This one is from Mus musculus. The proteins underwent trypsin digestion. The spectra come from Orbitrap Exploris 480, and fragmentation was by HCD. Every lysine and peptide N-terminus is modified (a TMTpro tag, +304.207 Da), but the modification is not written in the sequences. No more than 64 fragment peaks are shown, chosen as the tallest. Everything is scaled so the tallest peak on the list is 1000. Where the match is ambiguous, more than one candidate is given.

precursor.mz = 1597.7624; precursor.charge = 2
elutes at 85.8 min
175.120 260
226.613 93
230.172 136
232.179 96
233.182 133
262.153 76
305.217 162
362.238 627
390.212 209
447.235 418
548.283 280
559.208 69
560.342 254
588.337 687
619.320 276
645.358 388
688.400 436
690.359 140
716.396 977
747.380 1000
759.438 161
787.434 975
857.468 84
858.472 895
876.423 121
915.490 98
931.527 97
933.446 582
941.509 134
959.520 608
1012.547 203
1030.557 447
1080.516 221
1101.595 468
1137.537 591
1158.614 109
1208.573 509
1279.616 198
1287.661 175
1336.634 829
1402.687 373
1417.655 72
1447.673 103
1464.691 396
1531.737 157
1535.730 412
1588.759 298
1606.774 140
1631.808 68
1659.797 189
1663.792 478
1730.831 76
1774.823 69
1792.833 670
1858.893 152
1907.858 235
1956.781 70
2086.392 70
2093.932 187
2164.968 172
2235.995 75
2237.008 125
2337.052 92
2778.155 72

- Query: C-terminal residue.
  The residue is arginine (R).

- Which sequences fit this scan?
  GPEGAAATAAGEDEGAAQGAAGFGEGAATGGASR (prob. 99%)

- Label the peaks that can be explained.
  y1 175.12, y2 262.15, whole tag 305.22, b1 362.24, y4 390.21, y5 447.24, y6 548.28, a3 560.34, b3 588.34, y7 619.32, b4 645.36, a5 688.40, y8 690.36, b5 716.40, y9 747.38, a6 759.44, b6 787.43, b7 858.47, y10 876.42, a8 931.53, y11 933.45, b8-18 941.51, b8 959.52, b9-18 1012.55, b9 1030.56, y12 1080.52, b10 1101.60, y13 1137.54, b11 1158.61, y14 1208.57, y15 1279.62, b12 1287.66, y16 1336.63, b13 1402.69, y17-17 1447.67, y17 1464.69, b14 1531.74, y18 1535.73, b15 1588.76, y19 1606.77, b16 1659.80, y20 1663.79, b17 1730.83, y21-18 1774.82, y21 1792.83, b18 1858.89, y22 1907.86, y24 2093.93, y25 2164.97, y26 2236.00, y26 13C 2237.01, y27 2337.05

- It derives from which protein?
  GNAS complex locus (Gnas, A0A571BE38), residues 123 to 156.

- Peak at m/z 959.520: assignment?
  You are looking at b8 at m/z 959.520, which corresponds to the first 8 residues (GPEGAAAT), charge 1+.

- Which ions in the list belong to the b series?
  b1, b3, b4, b5, b6, b7, b8, b9, b10, b11, b12, b13, b14, b15, b16, b17 and b18.

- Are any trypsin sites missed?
  There are none.